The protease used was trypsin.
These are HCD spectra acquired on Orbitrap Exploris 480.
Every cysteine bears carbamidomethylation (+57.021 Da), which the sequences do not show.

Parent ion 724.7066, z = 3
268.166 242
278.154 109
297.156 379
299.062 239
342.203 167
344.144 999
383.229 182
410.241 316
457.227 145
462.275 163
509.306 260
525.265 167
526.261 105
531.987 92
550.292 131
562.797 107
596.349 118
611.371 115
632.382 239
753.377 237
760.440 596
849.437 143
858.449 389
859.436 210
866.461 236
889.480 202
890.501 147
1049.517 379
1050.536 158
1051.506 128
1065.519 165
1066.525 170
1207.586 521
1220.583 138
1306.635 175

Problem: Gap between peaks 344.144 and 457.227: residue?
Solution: The spacing of 113.083 matches leucine or isoleucine (L/I), whose residue mass is 113.084.

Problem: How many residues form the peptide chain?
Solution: 21 residues.

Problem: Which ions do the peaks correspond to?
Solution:
278.154: y2
297.156: int. PQA
342.203: int. LDI
344.144: b3
410.241: int. IPQA
457.227: b4
462.275: y4
509.306: int. PQALV
525.265: y10²⁺
632.382: y6
753.377: b7
760.440: y8
849.437: b8-NH3
858.449: y17²⁺
866.461: b8
889.480: y9
1049.517: y10
1207.586: y12
1306.635: y13

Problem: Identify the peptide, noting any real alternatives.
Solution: {"DLDIPQALVSACEGAGLALMK": "99%"}